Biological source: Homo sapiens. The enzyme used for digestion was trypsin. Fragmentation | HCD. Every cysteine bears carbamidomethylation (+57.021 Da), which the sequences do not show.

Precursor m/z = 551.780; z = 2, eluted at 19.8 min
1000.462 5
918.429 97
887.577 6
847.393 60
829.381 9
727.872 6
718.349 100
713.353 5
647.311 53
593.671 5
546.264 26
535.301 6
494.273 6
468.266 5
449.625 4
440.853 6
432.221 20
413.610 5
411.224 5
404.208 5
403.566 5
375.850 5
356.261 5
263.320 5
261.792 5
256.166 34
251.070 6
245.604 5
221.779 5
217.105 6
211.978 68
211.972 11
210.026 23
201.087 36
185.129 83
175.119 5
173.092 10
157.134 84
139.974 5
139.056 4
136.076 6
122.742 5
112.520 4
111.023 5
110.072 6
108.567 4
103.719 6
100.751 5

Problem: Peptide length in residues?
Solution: The peptide has 11 residues.

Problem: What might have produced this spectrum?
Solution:
1. ALAEATNGEAR (near certain, 99%)

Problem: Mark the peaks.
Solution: a2 = 157.134 | int. AT = 173.092 | y1 = 175.119 | b2 = 185.129 | int. AE = 201.087 | b3 = 256.166 | y4 = 432.221 | y5 = 546.264 | y6 = 647.311 | y7 = 718.349 | y8-H2O = 829.381 | y8 = 847.393 | y9 = 918.429

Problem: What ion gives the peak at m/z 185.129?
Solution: At m/z 185.129 the ion is b2, which denotes the first 2 residues (AL), charge 1+.

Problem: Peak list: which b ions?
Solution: b2 and b3.

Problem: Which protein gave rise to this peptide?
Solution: Zinc finger protein ZFPM1 (ZFPM1, Q8IX07), residues 432 to 442.